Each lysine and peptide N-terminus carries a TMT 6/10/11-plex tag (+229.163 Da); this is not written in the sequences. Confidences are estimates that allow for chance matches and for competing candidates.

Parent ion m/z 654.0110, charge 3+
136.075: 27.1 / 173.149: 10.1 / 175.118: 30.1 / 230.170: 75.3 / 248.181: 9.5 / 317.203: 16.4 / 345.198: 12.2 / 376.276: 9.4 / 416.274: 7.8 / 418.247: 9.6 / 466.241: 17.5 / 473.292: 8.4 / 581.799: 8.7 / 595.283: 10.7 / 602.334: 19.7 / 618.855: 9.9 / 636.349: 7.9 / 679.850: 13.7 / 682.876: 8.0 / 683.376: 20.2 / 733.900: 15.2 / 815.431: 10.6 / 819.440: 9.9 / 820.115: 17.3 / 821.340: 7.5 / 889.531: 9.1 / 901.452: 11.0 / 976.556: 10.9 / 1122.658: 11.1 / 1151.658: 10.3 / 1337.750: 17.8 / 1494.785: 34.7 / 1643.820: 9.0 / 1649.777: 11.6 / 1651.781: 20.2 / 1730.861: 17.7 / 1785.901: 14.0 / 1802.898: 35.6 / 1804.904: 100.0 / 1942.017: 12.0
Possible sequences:
1) SVGEYKNEEYQR (confidence 99%)
Mods: only the fixed ones
Calculated mass: 1959.0104 Da
Precursor mass error: +0.4 ppm
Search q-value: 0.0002
Observed mass: 1959.011 Da
Order not shown by the fragments: Y5-K6, Y10-Q11
Identified fragments:
136.075: 27.1 Y immonium / 173.149: 10.1 ? / 175.118: 30.1 y1 / 230.170: 75.3 intact tag / 248.181: 9.5 ? / 317.203: 16.4 b1 / 345.198: 12.2 ? / 376.276: 9.4 ? / 416.274: 7.8 b2 / 418.247: 9.6 ? / 466.241: 17.5 y3 / 473.292: 8.4 b3 / 581.799: 8.7 ? / 595.283: 10.7 y4 / 602.334: 19.7 b4 / 618.855: 9.9 b7++ / 636.349: 7.9 ? / 679.850: 13.7 y8++ / 682.876: 8.0 ? / 683.376: 20.2 b8++ / 733.900: 15.2 ? / 815.431: 10.6 ? / 819.440: 9.9 ? / 820.115: 17.3 ? / 821.340: 7.5 y6-NH3 / 889.531: 9.1 ? / 901.452: 11.0 ? / 976.556: 10.9 ? / 1122.658: 11.1 b6 / 1151.658: 10.3 ? / 1337.750: 17.8 ? / 1494.785: 34.7 b9 / 1643.820: 9.0 y11 / 1649.777: 11.6 ? / 1651.781: 20.2 ? / 1730.861: 17.7 ? / 1785.901: 14.0 b11 / 1802.898: 35.6 ? / 1804.904: 100.0 ? / 1942.017: 12.0 ?

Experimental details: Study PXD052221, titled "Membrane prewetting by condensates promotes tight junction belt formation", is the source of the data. Sample organism: Canis lupus familiaris. APEX2 biotin-phenol labelling, SP3 digestion with trypsin, TMT10plex labelling, high-pH fractionation into 6 fractions, nanoLC on Orbitrap Fusion Lumos, data-dependent acquisition. The sample: strain: MDCK-II. Protease used: trypsin. Source instrument: Orbitrap Fusion Lumos.